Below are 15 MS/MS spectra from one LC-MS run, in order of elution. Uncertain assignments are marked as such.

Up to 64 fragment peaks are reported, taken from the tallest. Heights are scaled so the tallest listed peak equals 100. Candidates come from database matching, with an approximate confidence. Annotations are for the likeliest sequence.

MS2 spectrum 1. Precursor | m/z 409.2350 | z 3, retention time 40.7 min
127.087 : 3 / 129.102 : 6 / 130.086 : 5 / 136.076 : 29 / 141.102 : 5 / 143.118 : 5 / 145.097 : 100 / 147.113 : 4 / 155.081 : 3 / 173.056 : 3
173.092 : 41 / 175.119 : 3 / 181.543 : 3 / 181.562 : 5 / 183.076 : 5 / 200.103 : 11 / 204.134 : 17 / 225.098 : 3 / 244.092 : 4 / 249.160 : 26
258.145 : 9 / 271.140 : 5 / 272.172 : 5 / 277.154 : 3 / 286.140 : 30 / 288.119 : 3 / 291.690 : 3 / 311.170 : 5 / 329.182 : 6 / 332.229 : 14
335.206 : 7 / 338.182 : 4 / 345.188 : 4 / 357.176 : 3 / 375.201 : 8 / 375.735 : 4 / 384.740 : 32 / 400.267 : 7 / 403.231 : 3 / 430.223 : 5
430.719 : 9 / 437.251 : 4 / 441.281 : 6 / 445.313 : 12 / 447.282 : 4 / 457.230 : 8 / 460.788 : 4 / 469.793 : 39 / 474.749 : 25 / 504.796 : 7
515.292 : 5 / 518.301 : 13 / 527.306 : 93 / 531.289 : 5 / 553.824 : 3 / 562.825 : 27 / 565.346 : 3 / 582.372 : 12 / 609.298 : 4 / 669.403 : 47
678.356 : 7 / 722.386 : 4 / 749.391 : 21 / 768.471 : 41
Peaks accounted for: 147.113 = y1 | 332.229 = y2 | 445.313 = y3 | 582.372 = y4 | 291.690 = y4^2 | 669.403 = y5 | 335.206 = y5^2 | 768.471 = y6 | 384.740 = y6^2 | 441.281 = y7^2 | 469.793 = y8^2 | 527.306 = y9^2 | 562.825 = y10^2 | 173.092 = b2 | 288.119 = b3 | 129.102 = y1-H2O | 130.086 = y1-NH3 | 565.346 = y4-NH3 | 375.735 = y6-H2O^2 | 460.788 = y8-H2O^2 | 518.301 = y9-H2O^2 | 553.824 = y10-H2O^2 | 155.081 = b2-H2O | 531.289 = b10-H2O^2 | 145.097 = a2 | 403.231 = precursor-H2O^3 | 173.056 = int. DG | 225.098 = int. SH | 244.092 = int. ADG | 286.140 = int. DGI | 338.182 = int. SHL | 357.176 = int. ADGI | 437.251 = int. IVSH
Hits:
* TADGIVSHLK[Carbamidomethyl]K, likely, 75%

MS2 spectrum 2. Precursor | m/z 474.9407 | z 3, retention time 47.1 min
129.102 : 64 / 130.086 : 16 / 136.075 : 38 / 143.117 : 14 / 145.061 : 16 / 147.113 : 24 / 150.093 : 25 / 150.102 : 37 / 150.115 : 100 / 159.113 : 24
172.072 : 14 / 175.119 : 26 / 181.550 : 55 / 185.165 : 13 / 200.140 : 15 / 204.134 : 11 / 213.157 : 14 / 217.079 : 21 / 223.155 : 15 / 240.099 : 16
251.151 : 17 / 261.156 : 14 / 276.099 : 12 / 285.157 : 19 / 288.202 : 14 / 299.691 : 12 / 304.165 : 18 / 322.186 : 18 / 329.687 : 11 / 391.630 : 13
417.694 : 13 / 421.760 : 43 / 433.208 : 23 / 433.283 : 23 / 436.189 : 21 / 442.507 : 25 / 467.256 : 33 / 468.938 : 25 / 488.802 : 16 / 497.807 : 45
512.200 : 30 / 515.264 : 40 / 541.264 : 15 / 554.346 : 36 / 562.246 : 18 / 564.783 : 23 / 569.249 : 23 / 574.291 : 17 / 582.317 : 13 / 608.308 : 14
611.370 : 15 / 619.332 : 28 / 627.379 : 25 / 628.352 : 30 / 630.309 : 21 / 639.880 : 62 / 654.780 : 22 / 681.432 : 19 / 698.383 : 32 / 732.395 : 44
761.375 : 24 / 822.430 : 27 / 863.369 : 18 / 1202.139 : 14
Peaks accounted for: 147.113 = y1 | 681.432 = y5 | 433.283 = y7^2 | 497.807 = y8^2 | 554.346 = y9^2 | 611.370 = y10^2 | 639.880 = y11^2 | 145.061 = b2 | 129.102 = y1-H2O | 130.086 = y1-NH3 | 488.802 = y8-H2O^2 | 468.938 = precursor-H2O^3
Hits:
* GSGNLEAIH[Carbamidomethyl]VIKK, possible, 40%
* GSGNLEAIHVIK[Carbamidomethyl]K, unlikely, 30%
Positional isomers that this scan does not fully resolve.

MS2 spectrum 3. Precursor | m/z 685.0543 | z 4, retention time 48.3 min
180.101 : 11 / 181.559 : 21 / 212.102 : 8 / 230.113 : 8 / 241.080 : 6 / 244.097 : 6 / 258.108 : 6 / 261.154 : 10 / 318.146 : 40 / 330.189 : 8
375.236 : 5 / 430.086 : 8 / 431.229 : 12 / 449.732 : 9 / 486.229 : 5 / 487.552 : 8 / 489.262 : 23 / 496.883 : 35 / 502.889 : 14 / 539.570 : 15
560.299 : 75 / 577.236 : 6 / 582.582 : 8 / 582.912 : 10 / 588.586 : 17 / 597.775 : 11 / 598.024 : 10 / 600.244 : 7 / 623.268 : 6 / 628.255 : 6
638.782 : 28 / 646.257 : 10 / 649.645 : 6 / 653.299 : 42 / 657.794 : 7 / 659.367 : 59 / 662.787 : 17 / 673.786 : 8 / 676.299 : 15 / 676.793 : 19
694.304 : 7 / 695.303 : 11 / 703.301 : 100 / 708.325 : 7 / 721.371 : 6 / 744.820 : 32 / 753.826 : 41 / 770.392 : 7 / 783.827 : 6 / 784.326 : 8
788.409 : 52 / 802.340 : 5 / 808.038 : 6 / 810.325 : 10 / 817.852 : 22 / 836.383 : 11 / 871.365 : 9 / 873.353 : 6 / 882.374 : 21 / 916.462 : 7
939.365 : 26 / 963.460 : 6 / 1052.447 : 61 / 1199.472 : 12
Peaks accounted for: no assignments
Hits: none found

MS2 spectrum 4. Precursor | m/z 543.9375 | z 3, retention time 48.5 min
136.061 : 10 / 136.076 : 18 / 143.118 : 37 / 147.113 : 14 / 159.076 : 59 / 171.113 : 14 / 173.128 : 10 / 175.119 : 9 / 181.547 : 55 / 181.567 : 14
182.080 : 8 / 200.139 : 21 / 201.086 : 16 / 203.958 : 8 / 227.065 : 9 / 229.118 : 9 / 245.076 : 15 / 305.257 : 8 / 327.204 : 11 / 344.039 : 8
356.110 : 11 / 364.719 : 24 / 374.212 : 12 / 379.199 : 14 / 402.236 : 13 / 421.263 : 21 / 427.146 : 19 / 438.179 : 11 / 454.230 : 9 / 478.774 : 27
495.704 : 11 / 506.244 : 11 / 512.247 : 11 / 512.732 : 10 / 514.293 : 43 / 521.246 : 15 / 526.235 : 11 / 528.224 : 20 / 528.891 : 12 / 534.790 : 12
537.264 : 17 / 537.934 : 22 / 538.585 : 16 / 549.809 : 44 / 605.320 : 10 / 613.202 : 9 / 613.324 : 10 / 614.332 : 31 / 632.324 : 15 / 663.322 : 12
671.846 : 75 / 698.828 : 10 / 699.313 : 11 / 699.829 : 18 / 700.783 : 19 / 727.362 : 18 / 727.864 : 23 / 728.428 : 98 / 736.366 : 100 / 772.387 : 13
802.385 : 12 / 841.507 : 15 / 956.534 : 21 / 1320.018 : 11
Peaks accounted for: no assignments
Hits: no confident match

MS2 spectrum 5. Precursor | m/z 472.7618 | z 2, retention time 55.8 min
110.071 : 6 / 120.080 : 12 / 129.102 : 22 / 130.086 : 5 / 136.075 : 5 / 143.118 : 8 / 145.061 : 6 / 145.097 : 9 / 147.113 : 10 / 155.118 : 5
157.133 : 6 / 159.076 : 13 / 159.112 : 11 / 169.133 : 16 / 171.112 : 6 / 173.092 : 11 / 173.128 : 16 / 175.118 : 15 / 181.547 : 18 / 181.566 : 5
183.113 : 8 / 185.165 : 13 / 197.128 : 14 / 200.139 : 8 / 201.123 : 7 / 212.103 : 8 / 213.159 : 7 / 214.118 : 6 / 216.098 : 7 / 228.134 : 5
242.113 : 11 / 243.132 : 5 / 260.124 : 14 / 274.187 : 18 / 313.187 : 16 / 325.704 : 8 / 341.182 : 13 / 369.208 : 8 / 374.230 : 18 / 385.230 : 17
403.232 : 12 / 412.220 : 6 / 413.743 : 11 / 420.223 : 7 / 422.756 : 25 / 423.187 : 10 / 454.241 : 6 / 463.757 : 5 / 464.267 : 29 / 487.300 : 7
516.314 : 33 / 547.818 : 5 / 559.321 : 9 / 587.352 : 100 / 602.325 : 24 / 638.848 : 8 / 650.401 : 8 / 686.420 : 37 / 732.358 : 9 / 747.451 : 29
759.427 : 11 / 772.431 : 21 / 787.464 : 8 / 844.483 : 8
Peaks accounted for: 175.118 = y1 | 274.187 = y2 | 487.300 = y4 | 602.325 = y5 | 772.431 = y7 | 173.092 = b2 | 212.103 = b3-H2O | 145.097 = a2 | 463.757 = precursor-H2O^2
Hits:
* ATGLDVNVR, likely, 80%

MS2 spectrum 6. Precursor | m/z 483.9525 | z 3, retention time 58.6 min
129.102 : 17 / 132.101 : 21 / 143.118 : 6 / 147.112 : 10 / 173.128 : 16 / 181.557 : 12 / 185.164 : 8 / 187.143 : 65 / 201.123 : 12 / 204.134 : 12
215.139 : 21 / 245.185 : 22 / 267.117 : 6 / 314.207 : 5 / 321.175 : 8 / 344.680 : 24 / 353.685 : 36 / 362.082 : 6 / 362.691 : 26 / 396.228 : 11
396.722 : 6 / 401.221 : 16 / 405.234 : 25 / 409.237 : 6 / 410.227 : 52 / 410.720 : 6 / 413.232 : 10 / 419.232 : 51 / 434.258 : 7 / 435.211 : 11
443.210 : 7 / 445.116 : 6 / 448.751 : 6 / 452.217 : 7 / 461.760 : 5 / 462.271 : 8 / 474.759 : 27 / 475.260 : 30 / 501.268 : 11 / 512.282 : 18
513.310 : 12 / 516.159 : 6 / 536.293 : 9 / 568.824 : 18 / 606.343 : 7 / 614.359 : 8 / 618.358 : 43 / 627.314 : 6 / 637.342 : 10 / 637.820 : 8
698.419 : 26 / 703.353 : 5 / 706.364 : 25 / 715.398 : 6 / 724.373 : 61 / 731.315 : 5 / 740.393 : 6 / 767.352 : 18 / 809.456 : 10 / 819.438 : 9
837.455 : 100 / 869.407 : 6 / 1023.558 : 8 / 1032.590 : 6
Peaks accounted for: 204.134 = y1 | 698.419 = y6 | 461.760 = y8^2 | 1023.558 = y9 | 512.282 = y9^2 | 568.824 = y10^2 | 618.358 = y11^2 | 215.139 = b2 | 314.207 = b3 | 187.143 = a2
Hits:
* TIVITSHPGQIVK[Carbamidomethyl], unlikely, 25%
* TIVITSH[Carbamidomethyl]PGQIVK, unlikely, 10%
Positional isomers that this scan does not fully resolve.

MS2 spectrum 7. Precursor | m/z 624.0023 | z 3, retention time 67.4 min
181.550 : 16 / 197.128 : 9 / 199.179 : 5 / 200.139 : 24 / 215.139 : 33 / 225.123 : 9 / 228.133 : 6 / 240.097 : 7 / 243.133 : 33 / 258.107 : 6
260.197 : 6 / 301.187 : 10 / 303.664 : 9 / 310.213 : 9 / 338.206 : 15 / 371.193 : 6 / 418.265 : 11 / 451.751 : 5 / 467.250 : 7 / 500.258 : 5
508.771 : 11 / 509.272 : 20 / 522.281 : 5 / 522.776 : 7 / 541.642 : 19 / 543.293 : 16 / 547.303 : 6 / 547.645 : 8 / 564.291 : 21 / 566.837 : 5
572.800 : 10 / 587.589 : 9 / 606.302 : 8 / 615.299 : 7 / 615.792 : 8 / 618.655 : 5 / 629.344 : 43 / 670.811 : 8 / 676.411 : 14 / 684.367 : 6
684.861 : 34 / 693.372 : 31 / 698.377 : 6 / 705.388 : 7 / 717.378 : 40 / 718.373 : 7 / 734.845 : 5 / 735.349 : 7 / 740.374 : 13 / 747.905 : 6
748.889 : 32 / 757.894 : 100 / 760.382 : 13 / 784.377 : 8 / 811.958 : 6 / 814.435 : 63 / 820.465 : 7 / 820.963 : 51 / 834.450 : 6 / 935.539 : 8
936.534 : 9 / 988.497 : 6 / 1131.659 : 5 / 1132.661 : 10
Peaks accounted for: 418.265 = y4 | 717.378 = y7 | 451.751 = y8^2 | 508.771 = y9^2 | 572.800 = y10^2 | 629.344 = y11^2 | 693.372 = y12^2 | 757.894 = y13^2 | 814.435 = y14^2 | 543.293 = y14^3 | 243.133 = b2 | 500.258 = y9-NH3^2 | 564.291 = y10-NH3^2 | 684.367 = y12-H2O^2 | 684.861 = y12-NH3^2 | 748.889 = y13-H2O^2 | 225.123 = b2-H2O | 338.206 = b3-H2O | 467.250 = b4-H2O | 215.139 = a2 | 240.097 = int. EQ-H2O | 258.107 = int. EQ | 371.193 = int. IEQ
Hits:
* ELIEQLQNK[Carbamidomethyl]PSDLGTK, probable, 90%

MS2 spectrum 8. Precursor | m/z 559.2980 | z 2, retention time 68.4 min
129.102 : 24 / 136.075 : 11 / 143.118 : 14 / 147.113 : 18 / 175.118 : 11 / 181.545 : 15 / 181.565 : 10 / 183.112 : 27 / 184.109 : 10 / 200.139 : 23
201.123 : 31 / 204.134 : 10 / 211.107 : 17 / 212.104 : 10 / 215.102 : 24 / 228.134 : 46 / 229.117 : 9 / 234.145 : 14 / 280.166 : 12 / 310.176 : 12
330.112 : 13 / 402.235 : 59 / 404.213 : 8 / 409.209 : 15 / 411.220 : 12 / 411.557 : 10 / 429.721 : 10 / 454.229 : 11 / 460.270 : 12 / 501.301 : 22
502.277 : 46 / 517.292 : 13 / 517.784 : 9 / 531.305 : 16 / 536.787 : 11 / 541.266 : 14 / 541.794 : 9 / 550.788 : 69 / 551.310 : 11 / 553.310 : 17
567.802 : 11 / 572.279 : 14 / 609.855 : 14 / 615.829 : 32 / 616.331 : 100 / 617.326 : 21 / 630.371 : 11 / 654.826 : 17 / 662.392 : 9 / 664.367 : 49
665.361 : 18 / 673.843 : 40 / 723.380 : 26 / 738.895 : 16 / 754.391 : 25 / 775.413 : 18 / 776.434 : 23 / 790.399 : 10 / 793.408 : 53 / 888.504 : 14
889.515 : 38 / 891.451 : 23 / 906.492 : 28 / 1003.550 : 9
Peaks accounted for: 147.113 = y1 | 402.235 = y4 | 501.301 = y5 | 664.367 = y6 | 793.408 = y7 | 906.492 = y8 | 1003.550 = y9 | 502.277 = y9^2 | 212.104 = b2 | 454.229 = b4 | 129.102 = y1-H2O | 200.139 = y2-H2O | 201.123 = y2-NH3 | 184.109 = a2 | 550.788 = precursor-NH3^2 | 136.075 = immonium Y
Hits:
* [Carbamidomethyl]-GPLEYVPSAK, probable, 90%

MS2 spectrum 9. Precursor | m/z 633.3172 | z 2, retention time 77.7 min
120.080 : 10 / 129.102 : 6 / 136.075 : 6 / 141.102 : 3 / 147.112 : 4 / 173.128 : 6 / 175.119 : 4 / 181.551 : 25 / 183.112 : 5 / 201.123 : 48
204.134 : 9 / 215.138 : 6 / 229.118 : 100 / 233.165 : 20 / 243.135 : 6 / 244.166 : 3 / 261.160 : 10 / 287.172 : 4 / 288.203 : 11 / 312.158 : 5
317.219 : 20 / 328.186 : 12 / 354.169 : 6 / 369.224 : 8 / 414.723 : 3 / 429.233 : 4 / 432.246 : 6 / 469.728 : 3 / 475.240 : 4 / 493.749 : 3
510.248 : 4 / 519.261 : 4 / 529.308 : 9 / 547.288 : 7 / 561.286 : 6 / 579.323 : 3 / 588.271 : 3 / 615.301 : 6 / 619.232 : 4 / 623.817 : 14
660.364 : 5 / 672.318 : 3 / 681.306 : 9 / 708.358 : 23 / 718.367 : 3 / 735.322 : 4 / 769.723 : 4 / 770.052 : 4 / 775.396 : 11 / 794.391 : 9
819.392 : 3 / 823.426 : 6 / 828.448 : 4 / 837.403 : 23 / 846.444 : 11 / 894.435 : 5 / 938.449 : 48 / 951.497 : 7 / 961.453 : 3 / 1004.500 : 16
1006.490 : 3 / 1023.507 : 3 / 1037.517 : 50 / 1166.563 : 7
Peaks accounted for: 204.134 = y1 | 317.219 = y2 | 432.246 = y3 | 561.286 = y4 | 708.358 = y5 | 837.403 = y6 | 938.449 = y7 | 469.728 = y7^2 | 1037.517 = y8 | 519.261 = y8^2 | 1166.563 = y9 | 229.118 = b2 | 328.186 = b3 | 429.233 = b4 | 819.392 = y6-H2O | 201.123 = a2 | 120.080 = immonium F
Hits:
* VEVTEFEDIK[Carbamidomethyl], possible, 50%
* VEVTEFED[Carbamidomethyl]IK, unlikely, 5%
Positional isomers that this scan does not fully resolve.

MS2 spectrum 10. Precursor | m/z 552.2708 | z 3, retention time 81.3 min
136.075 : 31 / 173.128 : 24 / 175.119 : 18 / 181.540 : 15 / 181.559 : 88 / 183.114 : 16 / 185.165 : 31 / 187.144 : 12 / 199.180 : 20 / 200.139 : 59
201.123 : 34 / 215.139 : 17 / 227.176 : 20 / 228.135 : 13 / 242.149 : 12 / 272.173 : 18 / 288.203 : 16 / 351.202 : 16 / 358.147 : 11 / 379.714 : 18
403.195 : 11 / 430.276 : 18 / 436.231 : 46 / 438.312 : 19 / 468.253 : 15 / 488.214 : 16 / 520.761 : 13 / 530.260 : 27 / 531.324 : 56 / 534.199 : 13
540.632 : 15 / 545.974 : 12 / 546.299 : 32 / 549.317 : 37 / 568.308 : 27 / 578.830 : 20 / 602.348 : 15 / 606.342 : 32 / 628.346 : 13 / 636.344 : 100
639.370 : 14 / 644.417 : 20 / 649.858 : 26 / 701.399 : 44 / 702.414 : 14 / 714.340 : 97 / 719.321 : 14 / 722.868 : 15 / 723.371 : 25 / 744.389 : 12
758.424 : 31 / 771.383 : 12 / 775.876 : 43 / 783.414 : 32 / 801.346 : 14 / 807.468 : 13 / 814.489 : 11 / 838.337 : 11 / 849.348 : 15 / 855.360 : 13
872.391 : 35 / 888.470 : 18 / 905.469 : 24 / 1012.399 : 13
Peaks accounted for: 175.119 = y1 | 436.231 = y3 | 549.317 = y4 | 636.344 = y5 | 783.414 = y6 | 714.340 = y11^2 | 228.135 = b2 | 801.346 = b6 | 872.391 = b7 | 855.360 = b7-NH3 | 200.139 = a2 | 136.075 = immonium Y
Hits:
* NLYH[Carbamidomethyl]SEAFSINFR, possible, 45%
* NLYHSE[Carbamidomethyl]AFSINFR, unlikely, 25%
Positional isomers that this scan does not fully resolve.

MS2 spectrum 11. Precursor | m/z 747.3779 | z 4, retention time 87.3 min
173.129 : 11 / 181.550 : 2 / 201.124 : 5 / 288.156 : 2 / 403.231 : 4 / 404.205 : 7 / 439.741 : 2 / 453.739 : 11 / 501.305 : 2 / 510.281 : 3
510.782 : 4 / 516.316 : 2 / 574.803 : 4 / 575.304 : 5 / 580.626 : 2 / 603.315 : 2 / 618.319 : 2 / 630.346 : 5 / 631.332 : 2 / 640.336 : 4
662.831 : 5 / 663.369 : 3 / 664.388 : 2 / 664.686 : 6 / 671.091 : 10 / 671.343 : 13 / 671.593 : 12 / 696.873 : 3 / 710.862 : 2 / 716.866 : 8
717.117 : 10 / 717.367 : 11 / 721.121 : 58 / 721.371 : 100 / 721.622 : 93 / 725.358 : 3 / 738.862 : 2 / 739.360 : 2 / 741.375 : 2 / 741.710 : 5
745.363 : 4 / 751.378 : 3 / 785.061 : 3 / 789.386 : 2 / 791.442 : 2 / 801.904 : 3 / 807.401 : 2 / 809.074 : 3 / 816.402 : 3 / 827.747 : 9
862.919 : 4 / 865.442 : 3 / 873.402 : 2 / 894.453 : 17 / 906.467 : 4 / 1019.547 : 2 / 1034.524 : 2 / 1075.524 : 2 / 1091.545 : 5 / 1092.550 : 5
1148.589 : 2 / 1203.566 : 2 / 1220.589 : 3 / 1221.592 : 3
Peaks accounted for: no assignments
Hits: no reliable match

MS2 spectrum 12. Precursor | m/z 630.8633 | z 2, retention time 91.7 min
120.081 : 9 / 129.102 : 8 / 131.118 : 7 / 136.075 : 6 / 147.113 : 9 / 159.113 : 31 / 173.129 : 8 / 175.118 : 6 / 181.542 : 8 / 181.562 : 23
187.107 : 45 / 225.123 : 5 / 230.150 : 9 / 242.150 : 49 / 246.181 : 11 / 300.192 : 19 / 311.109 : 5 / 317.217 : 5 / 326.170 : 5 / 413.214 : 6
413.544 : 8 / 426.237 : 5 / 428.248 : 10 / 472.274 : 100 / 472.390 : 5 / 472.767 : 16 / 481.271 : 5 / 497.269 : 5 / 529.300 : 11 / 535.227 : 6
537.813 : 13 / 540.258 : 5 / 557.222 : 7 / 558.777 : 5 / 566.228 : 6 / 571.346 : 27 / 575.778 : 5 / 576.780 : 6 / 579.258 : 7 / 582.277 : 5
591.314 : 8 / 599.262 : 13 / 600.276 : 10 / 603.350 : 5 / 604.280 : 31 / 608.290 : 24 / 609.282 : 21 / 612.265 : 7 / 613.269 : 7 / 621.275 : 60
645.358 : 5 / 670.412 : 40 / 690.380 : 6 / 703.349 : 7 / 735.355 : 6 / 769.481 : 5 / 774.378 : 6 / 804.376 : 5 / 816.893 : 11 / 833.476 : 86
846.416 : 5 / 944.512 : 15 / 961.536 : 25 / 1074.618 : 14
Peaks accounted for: 147.113 = y1 | 246.181 = y2 | 472.274 = y4 | 571.346 = y5 | 670.412 = y6 | 833.476 = y7 | 961.536 = y8 | 481.271 = y8^2 | 1074.618 = y9 | 537.813 = y9^2 | 187.107 = b2 | 300.192 = b3 | 428.248 = b4 | 591.314 = b5 | 690.380 = b6 | 129.102 = y1-H2O | 944.512 = y8-NH3 | 529.300 = y9-NH3^2 | 159.113 = a2 | 242.150 = int. LQ | 326.170 = int. VPE | 136.075 = immonium Y
Hits:
* SVLQYVVPEVK, confident, 99%

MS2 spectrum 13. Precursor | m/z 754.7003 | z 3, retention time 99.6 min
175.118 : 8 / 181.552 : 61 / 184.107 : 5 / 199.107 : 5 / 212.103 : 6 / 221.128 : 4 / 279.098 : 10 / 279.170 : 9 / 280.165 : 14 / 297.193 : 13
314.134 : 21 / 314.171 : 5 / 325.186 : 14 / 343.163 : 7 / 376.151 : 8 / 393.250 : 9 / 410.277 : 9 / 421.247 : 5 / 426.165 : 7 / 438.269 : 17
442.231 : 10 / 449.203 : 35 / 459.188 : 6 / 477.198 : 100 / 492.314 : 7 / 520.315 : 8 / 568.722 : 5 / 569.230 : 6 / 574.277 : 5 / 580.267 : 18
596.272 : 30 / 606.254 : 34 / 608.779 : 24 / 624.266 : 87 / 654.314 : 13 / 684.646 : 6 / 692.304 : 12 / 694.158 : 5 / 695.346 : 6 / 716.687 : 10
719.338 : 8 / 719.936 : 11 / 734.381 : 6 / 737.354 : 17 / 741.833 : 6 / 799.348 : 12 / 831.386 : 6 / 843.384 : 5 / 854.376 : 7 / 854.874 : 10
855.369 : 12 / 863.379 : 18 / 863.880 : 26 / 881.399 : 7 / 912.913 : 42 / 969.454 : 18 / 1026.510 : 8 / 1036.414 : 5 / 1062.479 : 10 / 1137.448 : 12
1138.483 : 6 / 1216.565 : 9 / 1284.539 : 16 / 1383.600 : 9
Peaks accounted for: 175.118 = y1 | 574.277 = y4 | 1036.414 = y8 | 1137.448 = y9 | 569.230 = y9^2 | 1284.539 = y10 | 1383.600 = y11 | 692.304 = y11^2 | 741.833 = y12^2 | 799.348 = y13^2 | 863.379 = y14^2 | 912.913 = y15^2 | 969.454 = y16^2 | 716.687 = y18^3 | 212.103 = b2 | 325.186 = b3 | 438.269 = b4 | 854.376 = y14-H2O^2 | 854.874 = y14-NH3^2 | 184.107 = a2 | 297.193 = a3 | 410.277 = a4 | 314.171 = int. DVV | 343.163 = int. VQD | 442.231 = int. VQDV | 855.369 = y14-NH3^2 M+1 | 863.880 = y14^2 M+1
Hits:
* [Carbamidomethyl]-GPLLVQDVVFTDEM[Oxidation]AHFDR, possible, 55%

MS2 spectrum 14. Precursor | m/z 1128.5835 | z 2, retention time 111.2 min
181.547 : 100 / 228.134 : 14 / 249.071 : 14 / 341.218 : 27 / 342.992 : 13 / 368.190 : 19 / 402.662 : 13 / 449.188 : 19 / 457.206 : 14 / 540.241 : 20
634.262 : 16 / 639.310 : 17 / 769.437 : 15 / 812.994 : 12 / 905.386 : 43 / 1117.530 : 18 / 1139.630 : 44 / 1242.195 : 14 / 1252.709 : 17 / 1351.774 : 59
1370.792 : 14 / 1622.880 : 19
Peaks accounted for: 249.071 = y2 | 449.188 = y4 | 634.262 = y6 | 905.386 = y9 | 1117.530 = y11 | 228.134 = b2 | 341.218 = b3 | 1139.630 = b10 | 1252.709 = b11 | 1351.774 = b12 | 1622.880 = b15
Hits:
* NIILEEGKEILVGDVGQTVDD, probable, 90%

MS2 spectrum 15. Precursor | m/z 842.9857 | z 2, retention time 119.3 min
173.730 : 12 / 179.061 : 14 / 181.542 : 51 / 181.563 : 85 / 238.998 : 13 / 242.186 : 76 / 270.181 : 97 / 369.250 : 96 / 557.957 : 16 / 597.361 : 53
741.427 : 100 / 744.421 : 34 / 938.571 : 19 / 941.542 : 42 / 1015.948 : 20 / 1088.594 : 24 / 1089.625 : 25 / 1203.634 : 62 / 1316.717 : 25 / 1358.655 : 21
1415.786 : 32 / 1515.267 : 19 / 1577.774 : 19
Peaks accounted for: 741.427 = y7 | 941.542 = y9 | 1203.634 = y11 | 1316.717 = y12 | 1415.786 = y13 | 270.181 = b2 | 369.250 = b3 | 597.361 = b5 | 744.421 = b6 | 242.186 = a2
Hits:
* [Carbamidomethyl]-VLVLDFVTPTPLGTR, possible, 40%

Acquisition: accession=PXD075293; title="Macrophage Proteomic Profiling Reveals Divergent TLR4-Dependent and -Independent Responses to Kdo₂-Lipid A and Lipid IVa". Sample from Mus musculus. Sample conditions: strain: immortalized bone-marrow-derived macrophages (iBMDM); material: cells; genotype: wild type; treatment: Pam3CSK4 priming then transfected Kdo2-lipid A (double stimulation); time: 6 h priming then 24 h transfection. Digestion was done with trypsin. Mass spectrometer: LTQ Orbitrap Elite. Fragmentation method: HCD.